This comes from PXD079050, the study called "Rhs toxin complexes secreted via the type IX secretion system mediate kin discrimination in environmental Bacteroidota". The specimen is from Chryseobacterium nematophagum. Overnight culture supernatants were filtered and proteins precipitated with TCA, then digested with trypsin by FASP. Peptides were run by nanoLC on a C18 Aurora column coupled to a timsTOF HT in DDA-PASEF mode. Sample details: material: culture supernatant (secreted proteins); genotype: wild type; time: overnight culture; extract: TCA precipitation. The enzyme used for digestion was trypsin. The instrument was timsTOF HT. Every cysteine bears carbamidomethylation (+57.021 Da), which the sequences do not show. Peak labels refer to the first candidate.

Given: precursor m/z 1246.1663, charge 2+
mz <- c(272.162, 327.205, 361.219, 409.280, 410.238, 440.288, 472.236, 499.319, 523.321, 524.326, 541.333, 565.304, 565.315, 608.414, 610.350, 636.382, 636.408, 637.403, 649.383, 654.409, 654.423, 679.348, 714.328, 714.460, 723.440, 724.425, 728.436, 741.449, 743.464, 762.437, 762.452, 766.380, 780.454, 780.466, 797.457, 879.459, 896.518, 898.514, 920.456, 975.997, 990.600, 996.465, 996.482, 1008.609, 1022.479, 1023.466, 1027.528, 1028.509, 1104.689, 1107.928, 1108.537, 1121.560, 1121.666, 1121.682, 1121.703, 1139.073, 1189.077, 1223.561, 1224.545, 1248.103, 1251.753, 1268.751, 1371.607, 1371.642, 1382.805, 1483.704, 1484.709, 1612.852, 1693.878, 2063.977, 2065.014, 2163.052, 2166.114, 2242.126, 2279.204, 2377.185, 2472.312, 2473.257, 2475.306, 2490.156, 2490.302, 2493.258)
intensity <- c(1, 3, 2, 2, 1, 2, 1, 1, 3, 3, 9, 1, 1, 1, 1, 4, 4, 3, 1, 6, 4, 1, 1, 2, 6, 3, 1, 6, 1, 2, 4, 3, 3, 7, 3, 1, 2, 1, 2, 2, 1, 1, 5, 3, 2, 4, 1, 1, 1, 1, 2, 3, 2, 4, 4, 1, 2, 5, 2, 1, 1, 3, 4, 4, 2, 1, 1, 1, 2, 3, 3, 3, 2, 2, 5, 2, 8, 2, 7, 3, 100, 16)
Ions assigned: [(361.219, "y3"), (565.304, "y5"), (679.348, "y6"), (766.380, "y7"), (879.459, "y8"), (1108.537, "y11"), (1223.561, "y12"), (1483.704, "y14"), (1693.878, "y16"), (975.997, "y19²⁺"), (327.205, "b3"), (440.288, "b4"), (541.333, "b5"), (654.423, "b6"), (741.449, "b7"), (1008.609, "b10"), (1121.703, "b11"), (1268.751, "b12"), (1612.852, "b16"), (523.321, "b5-H2O"), (636.408, "b6-H2O"), (637.403, "b6-NH3"), (723.440, "b7-H2O"), (724.425, "b7-NH3"), (780.466, "b8-H2O"), (990.600, "b10-H2O"), (1251.753, "b12-NH3"), (1484.709, "y14 13C")]
Candidate sequences: {"NVLLTLSGPLLFN[Deamidated]GGDLSNGFSVR": 0.98}
Error: +2.5 ppm | Backbone bonds with an ion: 15 of 23 | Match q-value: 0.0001 | Protein match: Fibrobacter succinogenes major paralogous domain-containing protein (D1632_15975, A0A3M7LC58) | Taxon: Chryseobacterium nematophagum | Order not shown by the fragments: N1-L3, P9-L10, G14-D16, G20-F21, S22-R24